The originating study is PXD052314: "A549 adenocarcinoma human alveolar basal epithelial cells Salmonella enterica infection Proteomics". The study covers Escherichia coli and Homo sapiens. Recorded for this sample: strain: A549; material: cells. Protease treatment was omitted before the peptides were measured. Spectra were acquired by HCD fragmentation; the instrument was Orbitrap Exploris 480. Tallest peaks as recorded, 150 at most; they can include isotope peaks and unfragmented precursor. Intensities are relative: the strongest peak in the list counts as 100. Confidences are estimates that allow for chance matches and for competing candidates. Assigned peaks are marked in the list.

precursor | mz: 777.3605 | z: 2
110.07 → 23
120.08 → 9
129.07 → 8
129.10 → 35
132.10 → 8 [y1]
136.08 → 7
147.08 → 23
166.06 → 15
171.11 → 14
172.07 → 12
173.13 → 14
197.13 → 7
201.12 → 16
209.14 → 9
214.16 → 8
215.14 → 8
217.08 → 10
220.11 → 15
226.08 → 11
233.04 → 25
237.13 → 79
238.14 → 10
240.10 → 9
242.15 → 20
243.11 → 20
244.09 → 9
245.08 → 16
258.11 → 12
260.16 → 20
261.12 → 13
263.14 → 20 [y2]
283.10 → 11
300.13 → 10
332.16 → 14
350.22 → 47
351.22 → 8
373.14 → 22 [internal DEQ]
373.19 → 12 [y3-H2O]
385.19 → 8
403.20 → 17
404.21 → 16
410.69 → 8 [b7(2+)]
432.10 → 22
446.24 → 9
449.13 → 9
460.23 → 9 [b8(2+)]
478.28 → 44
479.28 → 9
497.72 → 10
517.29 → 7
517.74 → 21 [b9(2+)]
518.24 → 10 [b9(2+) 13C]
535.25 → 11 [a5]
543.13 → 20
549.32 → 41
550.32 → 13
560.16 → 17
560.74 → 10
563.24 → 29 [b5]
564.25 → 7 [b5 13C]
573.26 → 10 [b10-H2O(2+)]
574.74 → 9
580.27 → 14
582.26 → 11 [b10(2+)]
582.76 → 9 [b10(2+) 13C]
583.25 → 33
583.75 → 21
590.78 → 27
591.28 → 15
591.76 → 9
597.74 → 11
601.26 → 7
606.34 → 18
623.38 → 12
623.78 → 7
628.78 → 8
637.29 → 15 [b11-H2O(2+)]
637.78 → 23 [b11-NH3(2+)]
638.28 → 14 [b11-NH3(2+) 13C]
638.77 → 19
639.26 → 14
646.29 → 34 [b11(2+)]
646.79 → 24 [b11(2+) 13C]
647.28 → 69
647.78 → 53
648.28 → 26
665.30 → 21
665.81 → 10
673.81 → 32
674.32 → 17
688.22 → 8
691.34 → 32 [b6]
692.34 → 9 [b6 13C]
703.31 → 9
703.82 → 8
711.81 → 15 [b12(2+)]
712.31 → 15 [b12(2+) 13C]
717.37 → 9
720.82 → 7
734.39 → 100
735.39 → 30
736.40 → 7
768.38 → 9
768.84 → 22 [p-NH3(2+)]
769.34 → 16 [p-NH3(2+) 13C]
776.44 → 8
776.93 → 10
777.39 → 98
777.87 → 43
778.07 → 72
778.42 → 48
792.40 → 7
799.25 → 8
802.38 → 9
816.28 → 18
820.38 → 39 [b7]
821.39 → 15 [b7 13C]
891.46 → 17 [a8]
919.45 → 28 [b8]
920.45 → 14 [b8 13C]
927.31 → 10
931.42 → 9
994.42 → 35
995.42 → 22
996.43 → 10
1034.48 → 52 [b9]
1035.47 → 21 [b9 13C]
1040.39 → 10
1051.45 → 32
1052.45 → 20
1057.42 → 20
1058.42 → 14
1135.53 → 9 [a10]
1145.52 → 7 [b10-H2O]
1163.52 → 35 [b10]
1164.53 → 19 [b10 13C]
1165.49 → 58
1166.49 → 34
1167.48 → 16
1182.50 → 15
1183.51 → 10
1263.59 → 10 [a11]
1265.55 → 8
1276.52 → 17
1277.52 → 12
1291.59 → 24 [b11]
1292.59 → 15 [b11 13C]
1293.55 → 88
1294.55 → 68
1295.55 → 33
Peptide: GRMSMKEVDEQML - 0.99
PTMs: none | Formula: C62H108N18O22S3 | Calculated mass: 1552.7048 Da